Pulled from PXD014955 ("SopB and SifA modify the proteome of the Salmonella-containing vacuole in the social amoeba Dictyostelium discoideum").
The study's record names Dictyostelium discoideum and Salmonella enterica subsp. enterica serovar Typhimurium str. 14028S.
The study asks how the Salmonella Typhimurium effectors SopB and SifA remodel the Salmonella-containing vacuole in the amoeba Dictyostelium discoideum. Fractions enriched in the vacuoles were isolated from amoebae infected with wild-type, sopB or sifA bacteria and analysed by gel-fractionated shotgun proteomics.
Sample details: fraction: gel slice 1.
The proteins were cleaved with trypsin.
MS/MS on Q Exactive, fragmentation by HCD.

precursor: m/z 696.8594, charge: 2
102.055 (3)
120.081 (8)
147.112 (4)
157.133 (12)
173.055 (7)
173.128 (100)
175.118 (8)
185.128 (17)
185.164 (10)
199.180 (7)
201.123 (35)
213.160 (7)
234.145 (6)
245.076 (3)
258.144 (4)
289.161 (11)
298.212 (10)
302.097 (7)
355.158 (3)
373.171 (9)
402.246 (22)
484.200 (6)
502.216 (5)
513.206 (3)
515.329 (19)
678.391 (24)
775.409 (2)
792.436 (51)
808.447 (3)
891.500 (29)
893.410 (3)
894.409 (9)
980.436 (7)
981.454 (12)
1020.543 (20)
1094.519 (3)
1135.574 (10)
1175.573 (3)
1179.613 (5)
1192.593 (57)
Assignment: SLGDEVNYILNR - 99%
Formula: C60H97N17O21
Calculated monoisotopic mass: 1391.7045 Da
Error: -0.2 ppm
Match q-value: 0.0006
Organism: Dictyostelium discoideum
Precursor neutral mass: 1391.704 Da
Residues the ladder does not order: S1-L2
Peaks accounted for: y1 (175.118); y2 (289.161); y3 (402.246); y4 (515.329); y5 (678.391); y6 (792.436); y7 (891.500); y8 (1020.543); y9 (1135.574); y10 (1192.593); b2 (201.123); b3 (258.144); b4 (373.171); b5 (502.216); y6-NH3 (775.409); y10-NH3 (1175.573); b4-H2O (355.158); b5-H2O (484.200); a2 (173.128); internal GD (173.055); internal DE (245.076); internal GDE (302.097); E immonium (102.055)